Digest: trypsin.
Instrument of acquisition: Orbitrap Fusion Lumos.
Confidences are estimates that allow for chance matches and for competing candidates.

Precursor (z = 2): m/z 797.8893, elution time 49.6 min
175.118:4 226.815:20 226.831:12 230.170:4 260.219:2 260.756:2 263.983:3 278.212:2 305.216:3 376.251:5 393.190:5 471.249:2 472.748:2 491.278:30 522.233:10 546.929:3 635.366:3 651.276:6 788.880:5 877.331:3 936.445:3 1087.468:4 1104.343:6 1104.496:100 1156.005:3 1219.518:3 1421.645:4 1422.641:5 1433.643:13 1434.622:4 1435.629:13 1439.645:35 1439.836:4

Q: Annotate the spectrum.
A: y_1+ 175.118, y_3+ 393.190, y_4+ 522.233, y_5+ 651.276, y_9+ 1104.496, y_10+ 1219.518, b_1+ 376.251, b_2+ 491.278, y_7-NH3+ 877.331, y_9-NH3+ 1087.468, parent-H2O++ 788.880, intact tag 305.216

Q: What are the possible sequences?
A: [+304.2071]-ADPLNEEEMSR
How sure: 0.99

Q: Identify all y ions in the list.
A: y1, y3, y4, y5, y9 and y10.